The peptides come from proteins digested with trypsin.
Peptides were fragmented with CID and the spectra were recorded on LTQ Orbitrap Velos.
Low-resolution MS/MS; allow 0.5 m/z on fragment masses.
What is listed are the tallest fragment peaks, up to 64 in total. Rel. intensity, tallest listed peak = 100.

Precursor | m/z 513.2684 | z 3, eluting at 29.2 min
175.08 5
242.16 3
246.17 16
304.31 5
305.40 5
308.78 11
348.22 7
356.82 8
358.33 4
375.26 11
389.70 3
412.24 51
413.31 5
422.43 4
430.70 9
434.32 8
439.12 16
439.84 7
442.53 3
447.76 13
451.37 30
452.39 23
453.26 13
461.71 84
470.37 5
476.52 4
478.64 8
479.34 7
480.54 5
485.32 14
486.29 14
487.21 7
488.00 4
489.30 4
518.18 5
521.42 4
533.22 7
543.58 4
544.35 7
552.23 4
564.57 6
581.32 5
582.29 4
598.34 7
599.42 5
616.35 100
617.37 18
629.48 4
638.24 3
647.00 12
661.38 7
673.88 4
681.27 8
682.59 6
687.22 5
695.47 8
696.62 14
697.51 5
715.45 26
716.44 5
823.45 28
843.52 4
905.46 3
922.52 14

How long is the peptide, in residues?
Number of residues: 10.

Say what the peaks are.
175.08: y1 +R
246.17: y2 +A
375.26: y3 +E
616.35: y5 +LQ
308.78: y5(2+)
715.45: y6 +V
843.52: y7 +Q
422.43: y7(2+)
479.34: y8(2+) +N
581.32: b2 +(+304.21)-M(+15.99)E
695.47: b3 +N
823.45: b4 +Q
412.24: b4(2+)
922.52: b5 +V
461.71: b5(2+)
647.00: b8(2+) +LQE
485.32: y4-H2O
598.34: y5-H2O
617.37: y5 13C
716.44: y6 13C

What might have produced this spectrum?
(+304.21)-M(+15.99)ENQVLQEAR (confident, 99%)

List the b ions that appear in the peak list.
b2, b3, b4, b5 and b8.